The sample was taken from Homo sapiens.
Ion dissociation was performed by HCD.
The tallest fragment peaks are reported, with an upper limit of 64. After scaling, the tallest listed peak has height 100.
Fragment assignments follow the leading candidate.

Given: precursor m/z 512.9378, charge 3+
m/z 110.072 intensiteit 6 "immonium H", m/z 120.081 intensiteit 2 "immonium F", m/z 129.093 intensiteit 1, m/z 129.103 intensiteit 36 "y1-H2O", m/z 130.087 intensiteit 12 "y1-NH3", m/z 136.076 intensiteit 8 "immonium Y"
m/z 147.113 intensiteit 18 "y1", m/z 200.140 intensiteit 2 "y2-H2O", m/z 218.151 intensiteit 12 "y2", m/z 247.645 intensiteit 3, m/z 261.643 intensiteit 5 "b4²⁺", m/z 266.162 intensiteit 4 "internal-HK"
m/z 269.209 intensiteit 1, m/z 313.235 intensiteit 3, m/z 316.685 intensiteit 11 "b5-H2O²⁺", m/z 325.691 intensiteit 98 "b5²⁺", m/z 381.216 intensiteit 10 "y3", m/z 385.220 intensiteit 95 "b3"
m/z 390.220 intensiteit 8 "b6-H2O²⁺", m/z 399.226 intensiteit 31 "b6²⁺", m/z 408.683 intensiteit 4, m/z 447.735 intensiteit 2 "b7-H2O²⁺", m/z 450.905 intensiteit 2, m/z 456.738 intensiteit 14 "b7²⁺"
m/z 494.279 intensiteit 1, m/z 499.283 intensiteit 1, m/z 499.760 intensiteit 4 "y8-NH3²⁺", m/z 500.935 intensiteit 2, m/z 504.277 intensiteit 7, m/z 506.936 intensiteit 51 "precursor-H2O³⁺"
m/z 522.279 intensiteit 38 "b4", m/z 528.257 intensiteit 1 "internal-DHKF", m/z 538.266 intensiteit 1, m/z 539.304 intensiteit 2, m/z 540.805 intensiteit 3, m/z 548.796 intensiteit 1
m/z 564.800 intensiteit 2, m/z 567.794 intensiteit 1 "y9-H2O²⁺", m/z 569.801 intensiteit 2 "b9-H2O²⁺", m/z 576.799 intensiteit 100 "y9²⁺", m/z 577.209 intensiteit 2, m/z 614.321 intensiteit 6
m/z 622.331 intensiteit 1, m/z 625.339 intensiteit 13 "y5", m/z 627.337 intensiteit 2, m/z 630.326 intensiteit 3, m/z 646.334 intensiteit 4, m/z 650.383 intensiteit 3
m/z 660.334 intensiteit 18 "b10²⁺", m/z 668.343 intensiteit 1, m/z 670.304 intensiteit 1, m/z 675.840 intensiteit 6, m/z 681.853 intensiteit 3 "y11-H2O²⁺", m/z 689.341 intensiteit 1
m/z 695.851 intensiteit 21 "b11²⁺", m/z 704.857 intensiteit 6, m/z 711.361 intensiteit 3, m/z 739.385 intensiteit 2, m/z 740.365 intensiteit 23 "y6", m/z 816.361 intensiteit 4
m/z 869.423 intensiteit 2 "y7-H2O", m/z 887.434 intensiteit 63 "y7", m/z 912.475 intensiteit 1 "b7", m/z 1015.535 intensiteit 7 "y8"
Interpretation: RLDHKFDLMYAK (firm, 99%)
Bond coverage: 8 of 11
Measured neutral mass: 1535.792 Da
Order not fixed by the main ion series: R1-D3, L8-M9